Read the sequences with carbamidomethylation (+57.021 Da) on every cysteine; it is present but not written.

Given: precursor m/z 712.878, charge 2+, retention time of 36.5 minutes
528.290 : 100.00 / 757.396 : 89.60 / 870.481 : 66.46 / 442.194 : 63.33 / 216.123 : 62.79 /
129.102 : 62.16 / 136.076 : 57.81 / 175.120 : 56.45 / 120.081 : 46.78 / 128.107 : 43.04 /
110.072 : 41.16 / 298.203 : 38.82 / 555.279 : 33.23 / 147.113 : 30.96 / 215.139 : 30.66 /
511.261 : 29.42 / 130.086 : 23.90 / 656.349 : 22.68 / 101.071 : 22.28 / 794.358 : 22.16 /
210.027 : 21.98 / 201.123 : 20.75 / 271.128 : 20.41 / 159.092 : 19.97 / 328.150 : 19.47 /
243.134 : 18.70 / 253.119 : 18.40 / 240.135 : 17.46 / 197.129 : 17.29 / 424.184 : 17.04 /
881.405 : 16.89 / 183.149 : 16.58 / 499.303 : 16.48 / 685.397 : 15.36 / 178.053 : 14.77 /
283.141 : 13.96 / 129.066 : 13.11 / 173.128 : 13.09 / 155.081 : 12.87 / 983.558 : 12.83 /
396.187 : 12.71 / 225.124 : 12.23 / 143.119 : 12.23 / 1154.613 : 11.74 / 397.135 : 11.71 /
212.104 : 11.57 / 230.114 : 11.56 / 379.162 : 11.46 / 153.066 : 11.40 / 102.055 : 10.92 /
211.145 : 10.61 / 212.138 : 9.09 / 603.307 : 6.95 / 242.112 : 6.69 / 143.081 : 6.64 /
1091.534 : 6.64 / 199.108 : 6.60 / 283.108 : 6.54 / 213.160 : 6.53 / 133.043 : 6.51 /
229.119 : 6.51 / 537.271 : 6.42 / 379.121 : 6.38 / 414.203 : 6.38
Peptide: [+42.0106]-LDGNLLTQPGQAR
Certainty: 99%
PTMs: acetylation on the N-terminus
Formula: C60H101N19O21
Theoretical neutral mass: 1423.7419 Da
Matched intensity: 49%
Cleavages seen: 8 of 12
Source protein: Tubulin-specific chaperone D (TBCD, Q9BTW9)
Position in protein: 170-182
Measured neutral mass: 1423.741 Da
Order not fixed by the main ion series: L1-D2, P9-A12
Assigned peaks:
528.290 : 100.00 [y5] / 757.396 : 89.60 [y7] / 870.481 : 66.46 [y8] / 442.194 : 63.33 [b4] / 216.123 : 62.79 [unknown] /
129.102 : 62.16 [unknown] / 136.076 : 57.81 [unknown] / 175.120 : 56.45 [y1] / 120.081 : 46.78 [unknown] / 128.107 : 43.04 [a1] /
110.072 : 41.16 [unknown] / 298.203 : 38.82 [unknown] / 555.279 : 33.23 [b5] / 147.113 : 30.96 [unknown] / 215.139 : 30.66 [internal-LT] /
511.261 : 29.42 [y5-NH3] / 130.086 : 23.90 [unknown] / 656.349 : 22.68 [y6] / 101.071 : 22.28 [imm. Q] / 794.358 : 22.16 [unknown] /
210.027 : 21.98 [unknown] / 201.123 : 20.75 [unknown] / 271.128 : 20.41 [b2] / 159.092 : 19.97 [unknown] / 328.150 : 19.47 [b3] /
243.134 : 18.70 [a2] / 253.119 : 18.40 [b2-H2O] / 240.135 : 17.46 [unknown] / 197.129 : 17.29 [internal-LT-H2O] / 424.184 : 17.04 [b4-H2O] /
881.405 : 16.89 [unknown] / 183.149 : 16.58 [unknown] / 499.303 : 16.48 [unknown] / 685.397 : 15.36 [unknown] / 178.053 : 14.77 [unknown] /
283.141 : 13.96 [internal-QPG] / 129.066 : 13.11 [unknown] / 173.128 : 13.09 [unknown] / 155.081 : 12.87 [internal-PG] / 983.558 : 12.83 [y9] /
396.187 : 12.71 [unknown] / 225.124 : 12.23 [unknown] / 143.119 : 12.23 [unknown] / 1154.613 : 11.74 [unknown] / 397.135 : 11.71 [unknown] /
212.104 : 11.57 [internal-TQ-H2O] / 230.114 : 11.56 [internal-TQ] / 379.162 : 11.46 [unknown] / 153.066 : 11.40 [unknown] / 102.055 : 10.92 [unknown] /
211.145 : 10.61 [unknown] / 212.138 : 9.09 [unknown] / 603.307 : 6.95 [unknown] / 242.112 : 6.69 [unknown] / 143.081 : 6.64 [unknown] /
1091.534 : 6.64 [unknown] / 199.108 : 6.60 [unknown] / 283.108 : 6.54 [unknown] / 213.160 : 6.53 [unknown] / 133.043 : 6.51 [unknown] /
229.119 : 6.51 [unknown] / 537.271 : 6.42 [b5-H2O] / 379.121 : 6.38 [unknown] / 414.203 : 6.38 [unknown]

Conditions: Source species: Homo sapiens. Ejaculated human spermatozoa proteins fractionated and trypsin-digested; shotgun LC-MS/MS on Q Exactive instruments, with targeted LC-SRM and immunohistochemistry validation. Sample conditions: material: ejaculated spermatozoa. The digesting enzyme was trypsin. These are HCD spectra.